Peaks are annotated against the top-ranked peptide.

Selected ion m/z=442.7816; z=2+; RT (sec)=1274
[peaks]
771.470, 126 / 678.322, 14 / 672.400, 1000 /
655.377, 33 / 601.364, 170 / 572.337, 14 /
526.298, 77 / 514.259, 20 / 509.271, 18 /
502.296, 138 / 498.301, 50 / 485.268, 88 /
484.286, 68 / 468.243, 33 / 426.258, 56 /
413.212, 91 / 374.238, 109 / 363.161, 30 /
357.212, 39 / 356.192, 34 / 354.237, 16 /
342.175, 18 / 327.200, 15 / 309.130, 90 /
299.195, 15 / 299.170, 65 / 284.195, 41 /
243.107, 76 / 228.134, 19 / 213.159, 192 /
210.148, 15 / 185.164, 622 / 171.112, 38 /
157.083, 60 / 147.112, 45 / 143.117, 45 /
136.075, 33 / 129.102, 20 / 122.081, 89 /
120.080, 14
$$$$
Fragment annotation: 147.112 [y1 +K], 374.238 [y3 +NL], 502.296 [y4 +Q], 601.364 [y5 +V], 672.400 [y6 +A], 771.470 [y7 +V], 213.159 [b2 +LV], 284.195 [b3 +A], 129.102 [y1-H2O], 357.212 [y3-NH3], 484.286 [y4-H2O], 485.268 [y4-NH3], 655.377 [y6-NH3], 185.164 [a2], 143.117 [internal VA-CO], 171.112 [internal VA], 228.134 [internal VQ], 243.107 [internal QN], 299.170 [internal AVQ], 342.175 [internal VQN], 356.192 [internal QNL], 413.212 [internal AVQN]
Suggested sequence: LVAVQNLK
Confidence: high, 99%
Close rivals: n/a
Modified residues: none
Formula: C40H73N11O11
Calculated monoisotopic mass: 883.5491 Da
Bonds covered: 6 of 7
Organism: Spironucleus salmonicida
Order not shown by the fragments: N6-L7

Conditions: Sampled organism(s): Spironucleus salmonicida. Native anti-HA co-immunoprecipitation from wild-type and HA-CHC transgenic S. salmonicida trophozoites without cross-linking; SDS-PAGE, Instant blue staining, in-gel trypsin digestion; label-free LC-MS/MS on Orbitrap Fusion Lumos; Scaffold spectral-count filtering. Sample details: extract: native anti-HA co-immunoprecipitation eluate. The proteins were cleaved with trypsin. The instrument was Orbitrap Fusion Lumos.